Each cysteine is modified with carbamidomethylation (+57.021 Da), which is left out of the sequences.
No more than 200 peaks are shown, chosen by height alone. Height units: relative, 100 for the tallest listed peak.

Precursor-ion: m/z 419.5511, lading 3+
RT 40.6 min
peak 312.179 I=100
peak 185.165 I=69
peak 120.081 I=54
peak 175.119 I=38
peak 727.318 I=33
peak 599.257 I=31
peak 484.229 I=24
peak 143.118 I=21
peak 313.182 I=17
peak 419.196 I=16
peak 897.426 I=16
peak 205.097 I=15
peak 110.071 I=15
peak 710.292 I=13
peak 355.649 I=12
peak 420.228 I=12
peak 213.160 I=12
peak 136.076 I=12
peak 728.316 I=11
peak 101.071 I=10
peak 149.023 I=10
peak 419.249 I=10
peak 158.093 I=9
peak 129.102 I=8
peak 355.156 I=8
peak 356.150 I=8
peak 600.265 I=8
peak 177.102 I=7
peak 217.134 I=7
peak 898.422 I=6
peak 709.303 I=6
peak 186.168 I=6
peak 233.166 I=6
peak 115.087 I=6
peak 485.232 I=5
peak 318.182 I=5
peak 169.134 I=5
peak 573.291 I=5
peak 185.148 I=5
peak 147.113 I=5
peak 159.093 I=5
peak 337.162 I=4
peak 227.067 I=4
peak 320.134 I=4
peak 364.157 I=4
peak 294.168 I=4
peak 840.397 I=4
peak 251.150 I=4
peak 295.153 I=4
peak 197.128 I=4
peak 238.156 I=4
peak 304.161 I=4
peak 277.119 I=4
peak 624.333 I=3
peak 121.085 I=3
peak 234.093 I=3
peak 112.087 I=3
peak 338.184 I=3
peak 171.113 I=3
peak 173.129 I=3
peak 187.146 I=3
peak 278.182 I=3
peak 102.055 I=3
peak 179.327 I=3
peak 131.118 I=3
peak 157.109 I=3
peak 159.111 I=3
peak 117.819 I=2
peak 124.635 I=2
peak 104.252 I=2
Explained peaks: 175.119 [y1], 312.179 [y2], 484.229 [y4], 599.257 [y5], 727.318 [y6], 364.157 [y6^2+], 840.397 [y7], 897.426 [y8], 213.160 [b2], 157.109 [y1-H2O], 158.093 [y1-NH3], 294.168 [y2-H2O], 295.153 [y2-NH3], 205.097 [y3-H2O^2+], 709.303 [y6-H2O], 710.292 [y6-NH3], 355.156 [y6-H2O^2+], 355.649 [y6-NH3^2+], 185.165 [a2], 143.118 [int. GI-CO], 171.113 [int. GI], 318.182 [int. IFG], 101.071 [Imm-Q], 110.071 [Imm-H], 112.087 [Imm-R-NH3], 120.081 [Imm-F], 121.085 [Imm-F 13C], 186.168 [a2 13C], 313.182 [y2 13C], 356.150 [y6-NH3^2+ 13C], 485.232 [y4 13C], 600.265 [y5 13C], 728.316 [y6 13C], 898.422 [y8 13C]
Suggested sequence: VIFGIQDGDHR
Confidence: 99%
Modifications: none; Calculated monoisotopic mass: 1255.6309 Da; Backbone bonds with an ion: 8 of 10; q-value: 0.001; Protein: Complement C3 (C3, A0A6J2C6Z1); Location: 269-279; Taxon: Zalophus californianus; Termini: one end was not made by the enzyme

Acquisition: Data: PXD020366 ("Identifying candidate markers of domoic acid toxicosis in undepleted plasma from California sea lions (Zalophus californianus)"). The sample was sourced from Zalophus californianus. Digest: trypsin. The mass spectrometer used for acquisition was Orbitrap Fusion Lumos.